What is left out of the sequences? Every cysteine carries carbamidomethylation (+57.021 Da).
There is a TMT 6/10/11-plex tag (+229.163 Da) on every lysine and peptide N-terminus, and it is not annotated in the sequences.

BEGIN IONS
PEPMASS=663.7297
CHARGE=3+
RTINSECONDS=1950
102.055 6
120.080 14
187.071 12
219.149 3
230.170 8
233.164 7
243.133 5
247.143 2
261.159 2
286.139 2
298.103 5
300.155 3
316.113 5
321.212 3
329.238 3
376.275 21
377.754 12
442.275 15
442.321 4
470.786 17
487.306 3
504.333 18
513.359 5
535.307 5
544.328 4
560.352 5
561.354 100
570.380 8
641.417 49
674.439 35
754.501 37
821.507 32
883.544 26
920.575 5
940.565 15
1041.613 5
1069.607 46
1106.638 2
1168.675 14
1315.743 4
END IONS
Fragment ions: y_1 +K 376.275 | y_2 +Q 504.333 | y_3 +G 561.354 | y_4 +I 674.439 | y_5 +F 821.507 | y_6 +V 920.575 | y_8 +GE 1106.638 | b_1 +V 329.238 | b_2 +L 442.321 | b_3 +A 513.359 | b_4 +G 570.380 | b_5 +A 641.417 | b_6 +L 754.501 | b_7 +E 883.544 | b_8 +G 940.565 | b_9 +E 1069.607 | b_10 +V 1168.675 | b_11 +F 1315.743 | y_2-17 487.306 | y_3-17 544.328 | a_9 1041.613 | int. EG 187.071 | int. VF-28 219.149 | int. FI-28 233.164 | int. LE 243.133 | int. VF 247.143 | int. FI 261.159 | int. GEV 286.139 | int. EGE-18 298.103 | int. LEG 300.155 | int. EGE 316.113 | E immonium 102.055 | F immonium 120.080 | cleaved tag 230.170
Leading candidate: VLAGALEGEVFIGQK - very strong, 99%
Chemical formula: C86[13C]8H155N19[15N]2O25
Calculated mass: 1988.1712 Da
Matched intensity: 90%
Bonds covered: 14 of 14
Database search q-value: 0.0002
Taxon: Chaetomium thermophilum
Precursor neutral mass: 1988.167 Da
Residues whose order the peaks leave open: none

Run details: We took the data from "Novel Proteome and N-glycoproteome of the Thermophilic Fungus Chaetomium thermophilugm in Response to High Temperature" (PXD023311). The sample under study is from Thermochaetoides thermophila. Mycelium ground in liquid nitrogen, phenol extraction, trypsin digestion, TMT-10plex labelling, high-pH reversed-phase fractionation; HILIC glycopeptide enrichment with PNGase F deglycosylation; nanoLC-MS/MS data-dependent acquisition on Orbitrap. Conditions of this sample: strain: CGMCC 3.17990; material: mycelium; medium: CCM medium; time: 3 days growth; temperature: 30, 50 and 55 °C mixed in one TMT set; fraction: 9. The protein sample was treated with trypsin for digestion. The peptide ions were fragmented by HCD; the mass spectrometer was Q Exactive Plus.